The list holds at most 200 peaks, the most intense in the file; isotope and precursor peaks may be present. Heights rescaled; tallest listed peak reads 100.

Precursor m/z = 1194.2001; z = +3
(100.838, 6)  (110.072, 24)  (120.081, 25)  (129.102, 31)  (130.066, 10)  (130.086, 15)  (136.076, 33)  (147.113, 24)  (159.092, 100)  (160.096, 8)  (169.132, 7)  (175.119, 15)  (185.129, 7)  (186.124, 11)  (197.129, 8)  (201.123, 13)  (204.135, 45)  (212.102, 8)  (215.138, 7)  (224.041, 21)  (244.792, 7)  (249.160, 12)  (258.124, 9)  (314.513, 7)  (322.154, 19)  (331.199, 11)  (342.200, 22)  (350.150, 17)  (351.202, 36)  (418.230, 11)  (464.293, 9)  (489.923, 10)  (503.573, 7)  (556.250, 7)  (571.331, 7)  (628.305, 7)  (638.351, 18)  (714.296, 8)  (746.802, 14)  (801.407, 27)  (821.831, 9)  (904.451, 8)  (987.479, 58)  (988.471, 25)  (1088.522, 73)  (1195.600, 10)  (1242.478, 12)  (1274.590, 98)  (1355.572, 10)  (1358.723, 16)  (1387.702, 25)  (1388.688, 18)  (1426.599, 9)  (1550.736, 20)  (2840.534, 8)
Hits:
1) EAFAHPEETDDLATDMAWYLWTGEYSSLFGK - 0.99
Calculated mass: 3579.5817 Da | Error: -0.9 ppm | Share of listed intensity explained: 74% | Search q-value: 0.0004 | Species: Bacillus subtilis | Measured neutral mass: 3579.578 Da | Residues the ladder does not order: E1-H5, P6-D11, T14-D15, A17-W18, G23-E24
Ion assignments: 110.07 -> imm. H; 120.08 -> imm. F; 129.10 -> y1-H2O; 130.09 -> y1-NH3; 136.08 -> imm. Y; 147.11 -> y1; 159.09 -> imm. W; 160.10 -> imm. W isotope; 185.13 -> internal LA; 186.12 -> y2-H2O; 201.12 -> internal SL; 204.14 -> y2; 258.12 -> internal AW; 322.15 -> internal WY-CO; 350.15 -> internal WY; 351.20 -> y3; 464.29 -> y4; 556.25 -> b5; 638.35 -> y6; 801.41 -> y7; 821.83 -> b15 2+; 904.45 -> y15 2+; 987.48 -> y9; 1088.52 -> y10; 1242.48 -> b11; 1274.59 -> y11; 1355.57 -> b12; 1387.70 -> y12; 1426.60 -> b13; 1550.74 -> y13

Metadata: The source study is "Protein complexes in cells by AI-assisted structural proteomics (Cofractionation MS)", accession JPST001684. The sample derives from Bacillus subtilis subsp. subtilis str. 168. Recorded for this sample: strain: 168. The digest was prepared with trypsin. Mass spectrometer: Q Exactive.